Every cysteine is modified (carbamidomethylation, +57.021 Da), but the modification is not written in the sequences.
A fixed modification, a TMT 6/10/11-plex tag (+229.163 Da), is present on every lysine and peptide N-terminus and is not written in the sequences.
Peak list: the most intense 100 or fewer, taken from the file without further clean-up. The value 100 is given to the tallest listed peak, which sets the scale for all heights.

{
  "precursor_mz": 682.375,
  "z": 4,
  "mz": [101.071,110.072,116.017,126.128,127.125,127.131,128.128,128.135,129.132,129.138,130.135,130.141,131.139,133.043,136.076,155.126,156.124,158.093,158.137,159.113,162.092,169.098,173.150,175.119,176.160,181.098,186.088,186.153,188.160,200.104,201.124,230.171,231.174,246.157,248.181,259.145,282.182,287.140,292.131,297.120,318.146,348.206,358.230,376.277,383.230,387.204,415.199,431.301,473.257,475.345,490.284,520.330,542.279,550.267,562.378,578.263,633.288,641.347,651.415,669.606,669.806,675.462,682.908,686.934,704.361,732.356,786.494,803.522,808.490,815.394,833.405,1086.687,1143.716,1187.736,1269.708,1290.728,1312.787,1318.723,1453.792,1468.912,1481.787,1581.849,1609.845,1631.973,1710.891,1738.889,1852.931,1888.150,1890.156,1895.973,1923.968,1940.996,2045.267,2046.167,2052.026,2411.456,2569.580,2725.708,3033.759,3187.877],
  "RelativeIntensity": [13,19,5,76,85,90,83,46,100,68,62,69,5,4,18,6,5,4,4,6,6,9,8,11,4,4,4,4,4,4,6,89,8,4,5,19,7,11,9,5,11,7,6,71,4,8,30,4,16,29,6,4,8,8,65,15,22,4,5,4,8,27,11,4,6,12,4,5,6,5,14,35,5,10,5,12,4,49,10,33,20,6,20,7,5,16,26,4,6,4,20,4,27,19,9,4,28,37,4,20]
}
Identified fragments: y1 at 376.277, y2 at 475.345, y3 at 562.378, y4 at 675.462, y5 at 803.522, b1 at 358.230, b2 at 473.257, b3 at 633.288, b4 at 732.356, b5 at 833.405, b7 at 1318.723, b8 at 1481.787, b9 at 1609.845, b10 at 1738.889, b11 at 1852.931, b12 at 1923.968, b13 at 2052.026, y5-NH3 at 786.494, b5-H2O at 815.394, a4 at 704.361, a7 at 1290.728, a8 at 1453.792, a9 at 1581.849, a10 at 1710.891, a12 at 1895.973, imm(Q) at 101.071, imm(C(cam)) at 133.043, imm(Y) at 136.076, tag ion at 230.171, tag reporter at 126.128, tag reporter at 127.125, tag reporter at 127.131, tag reporter at 128.128, tag reporter at 128.135, tag reporter at 129.132, tag reporter at 129.138, tag reporter at 130.135, tag reporter at 130.141, tag reporter at 131.139, tag ion isotope at 231.174
Plausible peptides:
- QDCVTQKYQENAQLSVK: 99%
Formula: C109[13C]12H199N28[15N]3O37S
Explained intensity: 69%
Backbone bonds with an ion: 15 of 16
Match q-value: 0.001
From protein: HAUS augmin-like complex subunit 6 (HAUS6, Q7Z4H7)
Location: 183-199
Precursor neutral mass: 2725.471 Da

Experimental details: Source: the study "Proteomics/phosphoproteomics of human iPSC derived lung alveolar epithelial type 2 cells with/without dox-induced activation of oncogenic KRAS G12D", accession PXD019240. The biological source of the sample is Homo sapiens. Sample conditions: strain: iPSC line with NKX2-1 GFP and SFTPC tdTomato reporters; material: iPSC-derived alveolar epithelial type 2 cells; genotype: doxycycline-inducible KRAS G12D in AAVS1; extract: whole proteome; tmt mix: doxycycline vs vehicle. Proteins were subjected to digestion with trypsin. MS instrument: Q Exactive HF-X. Multiply charged fragments may be listed at their singly charged m/z, since the data were charge-deconvoluted.